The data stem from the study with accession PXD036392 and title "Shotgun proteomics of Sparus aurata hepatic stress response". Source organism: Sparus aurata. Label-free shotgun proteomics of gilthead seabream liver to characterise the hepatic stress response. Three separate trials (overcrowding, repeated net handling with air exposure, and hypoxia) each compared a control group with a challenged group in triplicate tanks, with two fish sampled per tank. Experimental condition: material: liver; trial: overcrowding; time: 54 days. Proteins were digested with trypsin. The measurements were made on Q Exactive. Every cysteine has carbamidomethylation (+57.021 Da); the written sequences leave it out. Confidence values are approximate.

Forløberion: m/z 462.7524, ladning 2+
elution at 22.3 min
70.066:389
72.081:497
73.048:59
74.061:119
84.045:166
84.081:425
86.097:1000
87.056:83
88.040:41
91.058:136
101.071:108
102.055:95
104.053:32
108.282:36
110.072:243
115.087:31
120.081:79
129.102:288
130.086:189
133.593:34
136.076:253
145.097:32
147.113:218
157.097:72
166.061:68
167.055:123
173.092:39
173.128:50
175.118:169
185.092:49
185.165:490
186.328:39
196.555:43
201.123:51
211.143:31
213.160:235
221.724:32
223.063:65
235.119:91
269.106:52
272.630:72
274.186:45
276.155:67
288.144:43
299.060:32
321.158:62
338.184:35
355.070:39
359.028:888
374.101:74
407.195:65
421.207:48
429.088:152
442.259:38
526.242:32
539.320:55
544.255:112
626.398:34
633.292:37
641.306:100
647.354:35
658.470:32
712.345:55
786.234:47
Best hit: LVAPHMEK
ID confidence: firm
Calculated monoisotopic mass: 923.4899 Da
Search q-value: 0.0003
Protein: Dehydrogenase/reductase (SDR family) member 4 (dhrs4, A0A671UR37)
Location: 164-171
Species: Sparus aurata
Precursor neutral mass: 923.490 Da
Order not shown by the fragments: L1-V2
Labelled peaks: 70.07 is imm(P); 72.08 is imm(V); 84.05 is imm(E-H2O); 84.08 is imm(K-NH3); 86.10 is imm(L/I); 102.06 is imm(E); 104.05 is imm(M); 110.07 is imm(H); 129.10 is y1-H2O; 130.09 is y1-NH3; 147.11 is y1; 185.17 is a2; 213.16 is b2; 235.12 is internal-PH; 269.11 is internal-HM; 272.63 is y4++; 276.16 is y2; 321.16 is y5++; 407.20 is y3; 526.24 is y4-H2O; 544.26 is y4; 641.31 is y5; 712.35 is y6